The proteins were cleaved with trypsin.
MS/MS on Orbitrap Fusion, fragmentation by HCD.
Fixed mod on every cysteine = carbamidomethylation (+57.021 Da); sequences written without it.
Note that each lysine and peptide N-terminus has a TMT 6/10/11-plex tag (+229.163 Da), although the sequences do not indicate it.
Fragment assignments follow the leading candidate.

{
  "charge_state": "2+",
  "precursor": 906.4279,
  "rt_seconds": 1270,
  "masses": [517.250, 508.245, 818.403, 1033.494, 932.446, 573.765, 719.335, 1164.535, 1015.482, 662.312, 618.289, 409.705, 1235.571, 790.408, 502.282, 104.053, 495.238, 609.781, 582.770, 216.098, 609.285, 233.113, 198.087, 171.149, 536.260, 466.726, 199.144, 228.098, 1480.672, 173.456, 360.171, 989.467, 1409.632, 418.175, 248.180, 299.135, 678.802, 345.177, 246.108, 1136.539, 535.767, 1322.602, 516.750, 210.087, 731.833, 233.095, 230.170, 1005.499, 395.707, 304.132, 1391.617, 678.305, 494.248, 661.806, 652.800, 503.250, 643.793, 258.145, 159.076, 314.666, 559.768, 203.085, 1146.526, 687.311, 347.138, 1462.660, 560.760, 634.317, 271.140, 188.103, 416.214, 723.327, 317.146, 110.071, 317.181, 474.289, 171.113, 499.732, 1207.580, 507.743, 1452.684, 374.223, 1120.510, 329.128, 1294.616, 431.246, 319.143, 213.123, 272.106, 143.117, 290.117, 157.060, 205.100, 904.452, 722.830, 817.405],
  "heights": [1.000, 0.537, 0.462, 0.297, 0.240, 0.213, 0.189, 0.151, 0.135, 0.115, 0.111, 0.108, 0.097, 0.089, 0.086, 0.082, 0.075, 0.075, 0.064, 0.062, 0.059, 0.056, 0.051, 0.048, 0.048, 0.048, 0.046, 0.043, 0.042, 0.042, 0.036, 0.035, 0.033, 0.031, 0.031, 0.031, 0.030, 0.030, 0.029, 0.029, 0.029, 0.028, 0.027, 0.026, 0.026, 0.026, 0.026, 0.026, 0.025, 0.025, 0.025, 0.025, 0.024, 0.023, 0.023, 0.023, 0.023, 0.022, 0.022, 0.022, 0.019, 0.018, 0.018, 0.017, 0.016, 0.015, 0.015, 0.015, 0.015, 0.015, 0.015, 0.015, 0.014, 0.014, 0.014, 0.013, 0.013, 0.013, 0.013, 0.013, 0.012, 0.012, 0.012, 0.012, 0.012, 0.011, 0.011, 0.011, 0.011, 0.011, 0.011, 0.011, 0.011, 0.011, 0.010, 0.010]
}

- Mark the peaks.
  233.113  y2
374.223  b2
431.246  b3
502.282  b4
662.312  b5
719.335  b6
818.403  b7
932.446  b8
1033.494  b9
1164.535  b10
1235.571  b11
1322.602  b12
1409.632  b13
1480.672  b14
1015.482  b9-H2O
1146.526  b10-H2O
1391.617  b13-H2O
1462.660  b14-H2O
474.289  a4
634.317  a5
790.408  a7
904.452  a8
1005.499  a9
1136.539  a10
1207.580  a11
1294.616  a12
1452.684  a14
198.087  int. SGA-H2O
216.098  int. SGA
228.098  int. ASS-H2O
246.108  int. ASS
258.145  int. SAV
271.140  int. GVN
272.106  int. MAS-H2O
290.117  int. MAS
304.132  int. TMA
317.146  int. ASSA
329.128  int. NTM-H2O
345.177  int. SSAV
347.138  int. NTM
418.175  int. NTMA
104.053  immonium M
230.170  intact tag

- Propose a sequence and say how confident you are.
  GSGACGVNTMASSAVVD (prob. 0.99)

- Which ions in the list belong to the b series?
  b2, b3, b4, b5, b6, b7, b8, b9, b10, b11, b12, b13 and b14.

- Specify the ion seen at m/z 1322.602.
  m/z 1322.602 is labelled b12, which refers to the first 12 residues (GSGACGVNTMAS), charge 1+.

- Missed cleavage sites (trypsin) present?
  It has none.

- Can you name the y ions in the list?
  y2.